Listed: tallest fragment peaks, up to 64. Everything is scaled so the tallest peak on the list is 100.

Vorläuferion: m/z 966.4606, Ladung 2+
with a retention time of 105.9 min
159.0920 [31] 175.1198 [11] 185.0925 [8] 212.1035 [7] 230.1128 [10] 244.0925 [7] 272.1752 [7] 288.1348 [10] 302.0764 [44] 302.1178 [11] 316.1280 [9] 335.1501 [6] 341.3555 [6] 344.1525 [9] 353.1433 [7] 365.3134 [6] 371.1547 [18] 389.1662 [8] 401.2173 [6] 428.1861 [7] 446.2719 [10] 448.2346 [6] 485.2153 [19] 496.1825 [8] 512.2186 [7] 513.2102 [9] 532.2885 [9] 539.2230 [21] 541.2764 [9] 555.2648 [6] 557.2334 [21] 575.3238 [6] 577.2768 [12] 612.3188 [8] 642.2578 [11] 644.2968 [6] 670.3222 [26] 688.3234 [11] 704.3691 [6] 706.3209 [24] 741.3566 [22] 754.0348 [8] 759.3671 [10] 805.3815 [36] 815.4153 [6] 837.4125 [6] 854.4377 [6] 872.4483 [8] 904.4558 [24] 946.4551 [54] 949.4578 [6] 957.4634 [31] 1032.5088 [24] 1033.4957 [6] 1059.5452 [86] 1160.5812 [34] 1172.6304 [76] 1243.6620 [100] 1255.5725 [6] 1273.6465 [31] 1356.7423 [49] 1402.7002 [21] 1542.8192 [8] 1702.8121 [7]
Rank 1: QTNWELQQVVEELC(+57.02)R
Probability: 90%
Alternative assignments: nothing close
Modified residues: carbamidomethylation on C14 | Molecular formula: C82H130N24O28S | Calculated mass: 1930.9207 Da | Precursor mass error: -7.3 ppm | Intensity explained: 31% | Backbone bonds with an ion: 13 of 14
Fragment assignments: y1 175.1198, y2 335.1501, y3 448.2346, y4 577.2768, y5 706.3209, y6 805.3815, y7 904.4558, y8 1032.5088, y9 1160.5812, y10 1273.6465, y11 1402.7002, y13 1702.8121, b2 230.1128, b3 344.1525, b2-H2O 212.1035, b4-H2O 512.2186, b4-NH3 513.2102, b5-NH3 642.2578, precursor-H2O++ 957.4634, immonium W 159.0920

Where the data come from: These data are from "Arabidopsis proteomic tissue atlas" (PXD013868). Sampled organism(s): Arabidopsis thaliana. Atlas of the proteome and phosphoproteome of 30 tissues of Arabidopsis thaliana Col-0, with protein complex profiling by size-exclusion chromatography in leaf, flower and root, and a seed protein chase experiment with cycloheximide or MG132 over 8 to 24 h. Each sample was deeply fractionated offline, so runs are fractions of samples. Peptides were generated by digestion with trypsin. Instrument and fragmentation method: Q Exactive HF, HCD.